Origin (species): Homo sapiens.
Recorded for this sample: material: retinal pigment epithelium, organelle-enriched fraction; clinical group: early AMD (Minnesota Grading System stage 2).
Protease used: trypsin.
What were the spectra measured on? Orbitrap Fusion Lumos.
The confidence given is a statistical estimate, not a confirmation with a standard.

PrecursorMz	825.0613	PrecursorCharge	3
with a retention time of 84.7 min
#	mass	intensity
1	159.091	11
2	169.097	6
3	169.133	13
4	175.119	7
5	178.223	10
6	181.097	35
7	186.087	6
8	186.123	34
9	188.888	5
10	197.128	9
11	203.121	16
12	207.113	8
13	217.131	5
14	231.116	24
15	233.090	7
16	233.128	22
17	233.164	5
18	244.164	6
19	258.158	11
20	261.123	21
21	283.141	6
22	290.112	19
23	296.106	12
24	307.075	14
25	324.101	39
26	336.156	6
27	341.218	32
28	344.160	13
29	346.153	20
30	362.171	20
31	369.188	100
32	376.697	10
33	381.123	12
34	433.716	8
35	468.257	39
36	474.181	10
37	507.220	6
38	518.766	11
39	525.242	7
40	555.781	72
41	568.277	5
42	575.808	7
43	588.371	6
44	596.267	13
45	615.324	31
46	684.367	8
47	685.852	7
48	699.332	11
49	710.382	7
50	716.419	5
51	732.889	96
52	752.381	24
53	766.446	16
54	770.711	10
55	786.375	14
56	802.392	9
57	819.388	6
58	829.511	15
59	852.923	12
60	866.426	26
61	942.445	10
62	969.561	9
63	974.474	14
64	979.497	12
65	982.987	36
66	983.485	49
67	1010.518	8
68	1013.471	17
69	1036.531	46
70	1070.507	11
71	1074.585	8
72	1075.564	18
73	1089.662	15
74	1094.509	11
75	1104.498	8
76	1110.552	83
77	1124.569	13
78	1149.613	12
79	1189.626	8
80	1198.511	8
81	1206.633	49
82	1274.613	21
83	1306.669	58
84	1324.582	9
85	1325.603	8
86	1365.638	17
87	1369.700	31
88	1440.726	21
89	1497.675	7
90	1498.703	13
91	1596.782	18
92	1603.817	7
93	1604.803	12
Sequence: YC[+57.0215]GKPYTYAYGLGLNHFVPD[-18.0106]R
Assignment confidence: 0.90
Formula: C116H161N29O30S; Explained intensity: 45%; Organism: Homo sapiens; Neutral mass: 2472.162 Da; Order not shown by the fragments: P5-Y6, P19-D20
Annotated peaks:
| m/z | ion |
|---|---|
| 369.188 | y3 |
| 983.485 | y17 2+ M+1 |
| 1206.633 | y11 |
| 1036.531 | y9 |
| 324.101 | b2 |
| 468.257 | y4 |
| 982.987 | y17 2+ |
| 341.218 | int. GLGL |
| 1369.700 | y12 |
| 615.324 | y5 |
| 866.426 | y7 |
| 752.381 | y6 |
| 1440.726 | y13 |
| 346.153 | int. C[+57.0215]GK |
| 362.171 | int. PYT |
| 974.474 | y17-NH3 2+ |
| 344.160 | int. PYT-H2O |
| 596.267 | int. PYTYA |
| 296.106 | a2 |
| 852.923 | y15 2+ |
| 1149.613 | y10 |
| 381.123 | b3 |
| 979.497 | y8 |
| 518.766 | y9 2+ |
| 376.697 | y6 2+ |
| 770.711 | y20 3+ |
| 802.392 | y14 2+ |
| 1324.582 | b11 |
| 1104.498 | b9 |
| 433.716 | y7 2+ |
| 1189.626 | y11-NH3 |
| 1603.817 | y14 |
| 175.119 | y1 |
| 819.388 | parent-NH3 3+ |
| 336.156 | int. TYA |